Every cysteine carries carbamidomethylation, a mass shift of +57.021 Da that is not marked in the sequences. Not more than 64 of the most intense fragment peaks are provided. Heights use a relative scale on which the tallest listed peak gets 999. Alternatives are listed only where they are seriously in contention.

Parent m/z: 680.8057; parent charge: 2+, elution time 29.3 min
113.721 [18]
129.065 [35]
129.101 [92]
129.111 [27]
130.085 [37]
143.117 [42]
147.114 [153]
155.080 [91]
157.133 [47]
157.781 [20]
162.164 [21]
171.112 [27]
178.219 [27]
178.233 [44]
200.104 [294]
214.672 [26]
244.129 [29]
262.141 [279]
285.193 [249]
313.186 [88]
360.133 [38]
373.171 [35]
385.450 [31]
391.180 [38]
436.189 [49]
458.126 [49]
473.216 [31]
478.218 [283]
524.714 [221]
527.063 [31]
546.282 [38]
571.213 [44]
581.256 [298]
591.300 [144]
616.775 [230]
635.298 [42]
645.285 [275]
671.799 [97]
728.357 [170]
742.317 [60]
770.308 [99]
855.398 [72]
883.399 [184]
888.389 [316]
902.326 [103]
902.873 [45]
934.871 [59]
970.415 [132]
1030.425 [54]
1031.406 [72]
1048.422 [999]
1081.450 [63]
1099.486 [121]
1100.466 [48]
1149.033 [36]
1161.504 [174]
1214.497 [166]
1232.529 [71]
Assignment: AGAICCHLSEDK (confident)
Modifications: only the fixed ones
Elemental formula: C54H89N17O20S2
Mass error: +4.2 ppm
Share of listed intensity explained: 84%
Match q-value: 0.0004
Precursor neutral mass: 1359.597 Da
Matched peaks:
mz,ion
129.065,b_2
129.101,y_1-H2O
130.085,y_1-NH3
147.114,y_1
200.104,b_3
244.129,y_2-H2O
262.141,y_2
285.193,a_4
313.186,b_4
373.171,y_3-H2O
391.180,y_3
436.189,y_7-NH3++
458.126,internal-CCH
473.216,b_5
478.218,y_4
524.714,y_8++
571.213,internal-ICCH
581.256,y_9++
591.300,y_5
616.775,y_10++
645.285,y_11++
671.799,precursor-H2O++
728.357,y_6
742.317,a_7
770.308,b_7
855.398,a_8
883.399,b_8
888.389,y_7
970.415,b_9
1031.406,y_8-NH3
1048.422,y_8
1081.450,b_10-H2O
1161.504,y_9
1214.497,b_11
1232.529,y_10

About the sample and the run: Protein cleavage by trypsin. Spectra were acquired by HCD fragmentation; the instrument was Orbitrap Fusion Lumos.